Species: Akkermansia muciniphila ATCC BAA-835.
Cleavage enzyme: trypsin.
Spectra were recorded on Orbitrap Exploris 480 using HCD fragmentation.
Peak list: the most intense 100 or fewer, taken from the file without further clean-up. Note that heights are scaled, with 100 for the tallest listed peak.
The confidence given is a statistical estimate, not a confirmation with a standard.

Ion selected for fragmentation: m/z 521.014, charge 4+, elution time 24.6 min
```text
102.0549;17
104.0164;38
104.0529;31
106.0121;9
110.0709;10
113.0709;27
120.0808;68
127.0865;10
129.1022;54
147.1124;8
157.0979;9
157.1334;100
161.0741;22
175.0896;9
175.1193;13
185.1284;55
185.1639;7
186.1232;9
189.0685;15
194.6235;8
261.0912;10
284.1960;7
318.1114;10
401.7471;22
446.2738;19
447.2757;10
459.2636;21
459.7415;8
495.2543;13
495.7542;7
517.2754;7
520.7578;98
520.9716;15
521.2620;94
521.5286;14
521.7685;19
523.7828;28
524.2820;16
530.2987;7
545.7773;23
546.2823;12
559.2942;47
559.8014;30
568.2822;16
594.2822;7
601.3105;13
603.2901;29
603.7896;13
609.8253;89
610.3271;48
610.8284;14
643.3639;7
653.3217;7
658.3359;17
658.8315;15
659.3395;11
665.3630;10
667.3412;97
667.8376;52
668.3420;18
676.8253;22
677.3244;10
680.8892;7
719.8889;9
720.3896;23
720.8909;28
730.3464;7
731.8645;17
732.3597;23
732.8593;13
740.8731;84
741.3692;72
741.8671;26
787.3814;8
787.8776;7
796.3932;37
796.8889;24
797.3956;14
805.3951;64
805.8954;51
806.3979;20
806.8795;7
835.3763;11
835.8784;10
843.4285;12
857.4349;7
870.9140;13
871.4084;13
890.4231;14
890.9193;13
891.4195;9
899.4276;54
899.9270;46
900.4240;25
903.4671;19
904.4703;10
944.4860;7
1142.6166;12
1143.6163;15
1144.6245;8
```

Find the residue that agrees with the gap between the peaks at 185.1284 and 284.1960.
The residue matching the gap of 99.0676 is valine (V), residue mass 99.0684.

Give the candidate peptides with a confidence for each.
ALVGMEFDTAEDRETIRK (confidence 99%)

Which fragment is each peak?
- imm E, 102.05
- imm M, 104.05
- imm F, 120.08
- y_1-H2O, 129.10
- y_1, 147.11
- int VG, 157.10
- a_2, 157.13
- int GM-CO, 161.07
- b_2, 185.13
- int GM, 189.07
- int ME, 261.09
- b_3, 284.20
- int GME, 318.11
- y_6++, 401.75
- y_7++, 459.26
- y_8++, 523.78
- y_8++ M+1, 524.28
- y_9++, 559.29
- b_6, 601.31
- y_10++, 609.83
- y_10++ M+1, 610.33
- y_10++ M+2, 610.83
- y_11-H2O++, 658.34
- y_11-H2O++ M+1, 658.83
- y_11++, 667.34
- y_11++ M+1, 667.84
- y_11++ M+2, 668.34
- y_12-H2O++, 731.86
- y_12-NH3++, 732.36
- y_12-NH3++ M+1, 732.86
- y_12++, 740.87
- y_12++ M+1, 741.37
- y_12++ M+2, 741.87
- y_13-H2O++, 796.39
- y_13-H2O++ M+1, 796.89
- y_13-H2O++ M+2, 797.40
- y_13++, 805.40
- y_13++ M+1, 805.90
- y_13++ M+2, 806.40
- y_14++, 870.91
- y_14++ M+1, 871.41
- y_15-H2O++, 890.42
- y_15-H2O++ M+1, 890.92
- y_15-H2O++ M+2, 891.42
- y_15++, 899.43
- y_15++ M+1, 899.93
- y_15++ M+2, 900.42

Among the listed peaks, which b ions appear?
b2, b3 and b6.

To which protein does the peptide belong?
threonine ammonia-lyase (Amuc_0585, B2UPE5), residues 487 to 504.

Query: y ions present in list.
y1, y6, y7, y8, y9, y10, y11, y12, y13, y14 and y15.

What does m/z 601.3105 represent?
That peak, m/z 601.3105, is b_6: the first 6 residues (ALVGME), charge 1+.